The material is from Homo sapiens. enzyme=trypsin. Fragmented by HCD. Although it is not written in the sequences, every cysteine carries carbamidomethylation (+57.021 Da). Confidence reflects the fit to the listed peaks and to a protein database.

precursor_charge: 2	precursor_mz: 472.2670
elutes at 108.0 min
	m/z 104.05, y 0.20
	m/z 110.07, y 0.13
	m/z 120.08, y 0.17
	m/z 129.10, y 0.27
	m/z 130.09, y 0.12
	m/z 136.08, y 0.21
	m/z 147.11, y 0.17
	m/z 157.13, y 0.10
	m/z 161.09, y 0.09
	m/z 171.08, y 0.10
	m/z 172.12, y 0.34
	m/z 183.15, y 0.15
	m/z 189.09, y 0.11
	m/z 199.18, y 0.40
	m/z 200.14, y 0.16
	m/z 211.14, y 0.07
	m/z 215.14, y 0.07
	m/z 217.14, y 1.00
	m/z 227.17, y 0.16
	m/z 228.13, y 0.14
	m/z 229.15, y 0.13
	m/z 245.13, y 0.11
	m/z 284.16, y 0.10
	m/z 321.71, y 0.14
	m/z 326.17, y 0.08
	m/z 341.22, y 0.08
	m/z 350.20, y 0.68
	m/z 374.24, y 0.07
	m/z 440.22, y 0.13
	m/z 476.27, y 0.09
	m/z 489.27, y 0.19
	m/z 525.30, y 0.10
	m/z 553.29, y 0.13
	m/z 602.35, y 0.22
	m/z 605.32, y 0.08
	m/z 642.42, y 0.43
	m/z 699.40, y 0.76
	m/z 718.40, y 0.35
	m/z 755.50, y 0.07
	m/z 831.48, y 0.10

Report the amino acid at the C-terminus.
Lysine, symbol K.

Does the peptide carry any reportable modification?
No modifications to list.

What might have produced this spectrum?
MLPLDNLK
Chance of being right: 99%
Next best: -

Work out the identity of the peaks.
- imm(M), 104.05
- y(1)-18, 129.10
- y(1)-17, 130.09
- y(1), 147.11
- internal LP-28, 183.15
- internal NL-28, 200.14
- internal LP, 211.14
- a(2), 217.14
- internal NL, 228.13
- b(2), 245.13
- internal PLD, 326.17
- y(6)^2, 350.20
- y(3), 374.24
- internal PLDN, 440.22
- y(4), 489.27
- internal PLDNL, 553.29
- y(5), 602.35
- y(6), 699.40

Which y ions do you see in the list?
y1, y3, y4, y5 and y6.